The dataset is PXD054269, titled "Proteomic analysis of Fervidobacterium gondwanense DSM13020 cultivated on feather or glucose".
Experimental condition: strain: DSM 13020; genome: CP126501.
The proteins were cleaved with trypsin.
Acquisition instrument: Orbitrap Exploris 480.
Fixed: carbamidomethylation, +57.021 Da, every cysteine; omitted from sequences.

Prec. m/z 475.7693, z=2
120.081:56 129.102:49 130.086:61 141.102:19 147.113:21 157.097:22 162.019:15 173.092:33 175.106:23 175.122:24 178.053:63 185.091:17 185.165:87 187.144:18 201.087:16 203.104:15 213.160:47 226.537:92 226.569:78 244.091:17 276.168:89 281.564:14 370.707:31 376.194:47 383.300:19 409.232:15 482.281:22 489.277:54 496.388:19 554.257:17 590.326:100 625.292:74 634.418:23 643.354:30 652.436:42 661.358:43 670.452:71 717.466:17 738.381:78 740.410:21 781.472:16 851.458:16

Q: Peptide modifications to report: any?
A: No reportable modification.

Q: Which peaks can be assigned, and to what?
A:
ion	m/z
y1	175.122
y2	276.168
y4	554.257
y5	625.292
y6	738.381
y7	851.458
b2	213.160
a2	185.165

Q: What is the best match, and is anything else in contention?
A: VLIAYDTR, probability 99%

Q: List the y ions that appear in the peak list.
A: y1, y2, y4, y5, y6 and y7.

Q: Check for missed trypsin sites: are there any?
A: No site was missed.